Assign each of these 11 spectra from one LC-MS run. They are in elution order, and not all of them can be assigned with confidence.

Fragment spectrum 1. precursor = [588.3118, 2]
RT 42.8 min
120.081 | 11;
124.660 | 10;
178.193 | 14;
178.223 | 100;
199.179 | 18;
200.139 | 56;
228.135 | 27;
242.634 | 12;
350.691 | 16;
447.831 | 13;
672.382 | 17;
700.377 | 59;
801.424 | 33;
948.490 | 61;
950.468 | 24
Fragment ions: 120.081 is imm(F), 200.139 is a2+, 228.135 is b2+, 350.691 is y5++, 700.377 is y5+, 801.424 is y6+, 948.490 is y7+
Peptide call: NIFTPEGK[+114.0429]R
Chance of being right: 90%
Residues whose order the peaks leave open: N1-I2, P5-R9

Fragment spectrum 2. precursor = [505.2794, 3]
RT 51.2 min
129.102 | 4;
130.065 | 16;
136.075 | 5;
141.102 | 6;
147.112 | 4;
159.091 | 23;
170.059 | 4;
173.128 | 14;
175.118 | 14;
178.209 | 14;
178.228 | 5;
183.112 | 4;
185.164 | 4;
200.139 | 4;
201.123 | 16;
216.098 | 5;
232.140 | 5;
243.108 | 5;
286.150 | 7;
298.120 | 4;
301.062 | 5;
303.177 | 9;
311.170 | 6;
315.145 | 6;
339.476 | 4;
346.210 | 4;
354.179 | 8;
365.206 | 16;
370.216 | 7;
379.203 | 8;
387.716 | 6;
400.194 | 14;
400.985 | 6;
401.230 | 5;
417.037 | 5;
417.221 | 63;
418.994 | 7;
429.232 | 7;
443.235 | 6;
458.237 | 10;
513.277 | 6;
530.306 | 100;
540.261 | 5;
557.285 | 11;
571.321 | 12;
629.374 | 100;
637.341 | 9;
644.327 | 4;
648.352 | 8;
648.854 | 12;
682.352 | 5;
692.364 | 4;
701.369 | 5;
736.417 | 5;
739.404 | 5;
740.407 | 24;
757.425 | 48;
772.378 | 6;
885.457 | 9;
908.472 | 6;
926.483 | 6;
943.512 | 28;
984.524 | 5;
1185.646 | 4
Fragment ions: 159.091 is imm(W), 173.128 is a2+, 175.118 is y1+, 183.112 is b2-H2O+, 201.123 is b2+, 216.098 is int(SQ), 243.108 is int(NQ), 286.150 is y2-NH3+, 303.177 is y2+, 311.170 is b3-H2O+, 315.145 is int(WQ), 379.203 is b5++, 400.194 is y3-NH3+, 417.221 is y3+, 443.235 is b6++, 458.237 is int(SQK[+114.0429]), 513.277 is y4-NH3+, 530.306 is y4+, 557.285 is int(QK[+114.0429]W), 571.321 is b4+, 629.374 is y5+, 692.364 is y10-NH3++, 740.407 is y6-NH3+, 757.425 is y6+, 885.457 is b6+, 926.483 is y7-NH3+, 943.512 is y7+, 984.524 is b7+, 1185.646 is y8+
Peptide call: LSQK[+114.0429]WQVINQR
Chance of being right: 99%
Residues whose order the peaks leave open: L1-S2

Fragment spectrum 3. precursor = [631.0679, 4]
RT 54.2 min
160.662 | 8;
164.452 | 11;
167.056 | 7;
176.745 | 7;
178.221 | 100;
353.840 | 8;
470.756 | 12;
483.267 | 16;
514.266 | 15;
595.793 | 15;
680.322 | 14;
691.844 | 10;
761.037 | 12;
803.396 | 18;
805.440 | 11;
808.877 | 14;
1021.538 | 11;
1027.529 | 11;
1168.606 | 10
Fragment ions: 470.756 is y7++, 483.267 is y4+, 514.266 is y8++, 595.793 is y9++, 680.322 is b16+++, 803.396 is y19+++, 1021.538 is b9+, 1027.529 is y8+, 1168.606 is b10+
Peptide call: IKEIHDGLDFYYSSK[+114.0429]QHAQK
Chance of being right: 90%
Residues whose order the peaks leave open: K2-D9, S14-Q16, H17-K20

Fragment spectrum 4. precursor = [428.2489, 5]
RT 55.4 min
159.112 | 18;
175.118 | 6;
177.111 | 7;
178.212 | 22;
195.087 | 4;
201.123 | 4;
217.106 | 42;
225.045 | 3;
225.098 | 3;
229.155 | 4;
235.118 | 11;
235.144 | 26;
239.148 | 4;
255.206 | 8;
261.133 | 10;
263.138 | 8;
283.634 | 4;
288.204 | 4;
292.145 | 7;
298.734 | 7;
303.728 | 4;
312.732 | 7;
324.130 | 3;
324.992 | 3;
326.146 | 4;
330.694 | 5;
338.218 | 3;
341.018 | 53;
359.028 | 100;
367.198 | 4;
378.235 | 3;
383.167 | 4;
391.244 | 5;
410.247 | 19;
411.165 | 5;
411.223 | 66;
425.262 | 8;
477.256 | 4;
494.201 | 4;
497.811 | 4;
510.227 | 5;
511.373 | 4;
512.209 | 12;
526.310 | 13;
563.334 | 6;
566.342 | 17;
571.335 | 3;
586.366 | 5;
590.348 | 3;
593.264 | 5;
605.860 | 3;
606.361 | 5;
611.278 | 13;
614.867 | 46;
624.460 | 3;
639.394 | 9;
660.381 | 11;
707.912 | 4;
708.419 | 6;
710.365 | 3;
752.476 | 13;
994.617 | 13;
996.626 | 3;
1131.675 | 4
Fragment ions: 175.118 is y1+, 425.262 is y3+, 526.310 is y4+, 639.394 is y5+, 752.476 is y6+
Peptide call: IFITDVDNKK[+114.0429]PILTIHR
Chance of being right: 60%
Alternatives: IFITDVDNK[+114.0429]KPILTIHR (confidence 25%)
The site of the modification is ambiguous.

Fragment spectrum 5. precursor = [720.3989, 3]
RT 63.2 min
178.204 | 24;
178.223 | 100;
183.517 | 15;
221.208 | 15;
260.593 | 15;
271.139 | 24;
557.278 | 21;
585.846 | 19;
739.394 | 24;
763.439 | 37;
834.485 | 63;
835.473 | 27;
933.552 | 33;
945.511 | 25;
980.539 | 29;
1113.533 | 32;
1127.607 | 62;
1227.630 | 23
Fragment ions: 557.278 is b11++, 763.439 is y6+, 834.485 is y7+, 933.552 is y8+, 1113.533 is b11+
Peptide call: KVQGGALEDSQLVAGVAFK[+114.0429]K
Chance of being right: 50%
Alternatives: KVQGGALEDSQLVAGVAFKK[+114.0429] (confidence 10%)
The site of the modification is ambiguous.

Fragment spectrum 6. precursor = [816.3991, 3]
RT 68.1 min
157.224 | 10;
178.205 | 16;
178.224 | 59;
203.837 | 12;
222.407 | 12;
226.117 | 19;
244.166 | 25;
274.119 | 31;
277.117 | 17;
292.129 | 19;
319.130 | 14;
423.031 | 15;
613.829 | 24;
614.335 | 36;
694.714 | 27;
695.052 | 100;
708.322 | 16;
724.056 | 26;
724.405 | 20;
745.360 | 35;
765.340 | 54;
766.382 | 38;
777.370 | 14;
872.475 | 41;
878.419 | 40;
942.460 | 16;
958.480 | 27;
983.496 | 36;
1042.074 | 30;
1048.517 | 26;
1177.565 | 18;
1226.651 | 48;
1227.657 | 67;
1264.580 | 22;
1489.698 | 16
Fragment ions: 708.322 is y5+, 745.360 is y13++, 765.340 is y6+, 878.419 is y7+, 958.480 is b8+, 1048.517 is y9+, 1177.565 is y10+, 1264.580 is y11+, 1489.698 is y13+
Peptide call: GQVK[+114.0429]NPGYPQSEGLLGEC[+57.0215]MIR
Chance of being right: 90%
Residues whose order the peaks leave open: G1-Y8, P9-Q10, G13-L14, E17-R21

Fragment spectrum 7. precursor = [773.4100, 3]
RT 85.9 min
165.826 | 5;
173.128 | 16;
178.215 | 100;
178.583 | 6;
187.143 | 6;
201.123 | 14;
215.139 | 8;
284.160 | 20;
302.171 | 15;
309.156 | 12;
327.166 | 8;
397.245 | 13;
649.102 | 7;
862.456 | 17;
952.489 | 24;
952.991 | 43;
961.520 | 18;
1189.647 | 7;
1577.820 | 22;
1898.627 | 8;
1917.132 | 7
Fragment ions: 173.128 is a2+, 187.143 is int(TI-CO), 201.123 is b2+, 215.139 is int(TI), 284.160 is b3-H2O+, 302.171 is b3+, 309.156 is int(PTQ-H2O), 327.166 is int(PTQ), 397.245 is b4-H2O+, 862.456 is y6+, 952.489 is y15++, 952.991 is y15++ iso1, 961.520 is y7+, 1189.647 is y9+, 1577.820 is y12+
Peptide call: TVTIPTQPYQDIVTALK[+114.0429]C[+57.0215]R
Chance of being right: 90%
Residues whose order the peaks leave open: T1-V2, P5-Q7, P8-Q10, D11-I12, T14-R19

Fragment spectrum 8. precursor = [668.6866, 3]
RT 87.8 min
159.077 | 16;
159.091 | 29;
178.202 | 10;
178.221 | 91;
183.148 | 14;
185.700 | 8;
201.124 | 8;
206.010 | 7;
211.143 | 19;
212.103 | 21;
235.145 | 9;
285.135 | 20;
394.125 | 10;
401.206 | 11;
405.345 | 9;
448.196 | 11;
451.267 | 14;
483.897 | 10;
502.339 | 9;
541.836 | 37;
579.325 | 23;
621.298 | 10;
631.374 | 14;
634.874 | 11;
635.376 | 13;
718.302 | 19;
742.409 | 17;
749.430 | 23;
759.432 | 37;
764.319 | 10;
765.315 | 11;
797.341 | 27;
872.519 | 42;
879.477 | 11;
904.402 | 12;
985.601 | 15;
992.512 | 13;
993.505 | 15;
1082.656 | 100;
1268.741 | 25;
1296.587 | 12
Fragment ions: 159.077 is b2+, 159.091 is imm(W), 183.148 is int(PL-CO), 211.143 is int(PL), 212.103 is b3-H2O+, 394.125 is int(DDY), 502.339 is y3+, 541.836 is y8++, 631.374 is y4+, 634.874 is y9++, 635.376 is y9++ iso1, 718.302 is b7-H2O+, 742.409 is y5-NH3+, 759.432 is y5+, 872.519 is y6+, 879.477 is y13-NH3++, 985.601 is y7+, 1082.656 is y8+, 1268.741 is y9+
Peptide call: GTADDYLWPLIQEK[+114.0429]IK
Chance of being right: 90%
Alternatives: GTADDYLWPLIQEKIK[+114.0429] (confidence 5%)
The site of the modification is ambiguous.
Residues whose order the peaks leave open: G1-T2, A3-L7, K14-K16
Probable co-eluting peptide: HFYWYLTNEGIQYLR, 3+, precursor 668.33. Ions: 285.135 is b2+, 448.196 is b3+, 451.267 is y3+, 579.325 is y4+, 749.430 is y6+, 797.341 is b5+, 992.512 is y8+

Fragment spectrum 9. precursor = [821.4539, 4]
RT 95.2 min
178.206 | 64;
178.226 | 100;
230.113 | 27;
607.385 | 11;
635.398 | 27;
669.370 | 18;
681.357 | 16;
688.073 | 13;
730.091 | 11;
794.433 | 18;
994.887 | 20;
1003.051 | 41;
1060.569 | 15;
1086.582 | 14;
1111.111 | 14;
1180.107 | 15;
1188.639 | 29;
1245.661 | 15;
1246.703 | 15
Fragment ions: 230.113 is b2+, 607.385 is int(PPSVIL), 635.398 is y5+, 681.357 is b7+, 794.433 is b8+, 994.887 is y25+++, 1003.051 is y15++, 1188.639 is y19++
Peptide call: TQAPPSVILGVTNPFFAK[+114.0429]TLQHWPHIIR
Chance of being right: 90%
Residues whose order the peaks leave open: T1-Q2, P4-V7, G10-N13, P14-W23, P24-R28

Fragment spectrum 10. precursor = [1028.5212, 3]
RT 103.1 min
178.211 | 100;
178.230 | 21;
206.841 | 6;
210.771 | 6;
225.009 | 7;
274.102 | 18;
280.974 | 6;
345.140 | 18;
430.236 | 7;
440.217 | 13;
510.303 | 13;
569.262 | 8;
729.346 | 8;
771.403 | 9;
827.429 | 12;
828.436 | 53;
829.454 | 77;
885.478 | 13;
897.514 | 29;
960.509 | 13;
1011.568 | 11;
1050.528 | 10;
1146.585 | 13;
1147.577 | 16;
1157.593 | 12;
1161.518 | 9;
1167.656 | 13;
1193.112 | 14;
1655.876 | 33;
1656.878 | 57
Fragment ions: 274.102 is b3+, 345.140 is b4+, 440.217 is b5-H2O+, 510.303 is int(PGLK[+114.0429]), 569.262 is b6-H2O+, 771.403 is b8+, 827.429 is int(PGLK[+114.0429]WM), 828.436 is y13++, 829.454 is y7+, 960.509 is y8+, 1146.585 is y9+, 1655.876 is y13+, 1656.878 is y13+ iso1
Peptide call: SEGALELADVSNELPGLK[+114.0429]WMPGITQWK
Chance of being right: 90%
Residues whose order the peaks leave open: S1-G3, L5-A8, D9-L14, P15-K18, P21-K27

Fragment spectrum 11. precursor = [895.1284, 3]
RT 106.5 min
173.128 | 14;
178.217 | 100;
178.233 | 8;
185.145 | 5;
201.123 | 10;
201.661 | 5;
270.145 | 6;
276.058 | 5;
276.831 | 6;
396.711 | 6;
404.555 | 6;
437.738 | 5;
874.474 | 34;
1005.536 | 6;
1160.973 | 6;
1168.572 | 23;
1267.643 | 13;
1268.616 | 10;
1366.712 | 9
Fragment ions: 173.128 is a2+, 201.123 is b2+, 270.145 is b3-H2O+, 437.738 is y8++, 874.474 is y8+, 1168.572 is y10+, 1267.643 is y11+, 1366.712 is y12+
Peptide call: SLSLANLGMMGK[+114.0429]VVYMPALSDMLK
Chance of being right: 60%

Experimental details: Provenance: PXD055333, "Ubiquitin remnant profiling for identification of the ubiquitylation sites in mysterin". Taxon: Homo sapiens. Sample details: strain: HEK293T; material: cells; genotype: mysterin RING finger mutant (H4014N) overexpression; extract: K-ε-GG ubiquitin remnant peptide enrichment. Proteolysis was carried out with trypsin. How were the spectra acquired? On Orbitrap Fusion Lumos, using HCD.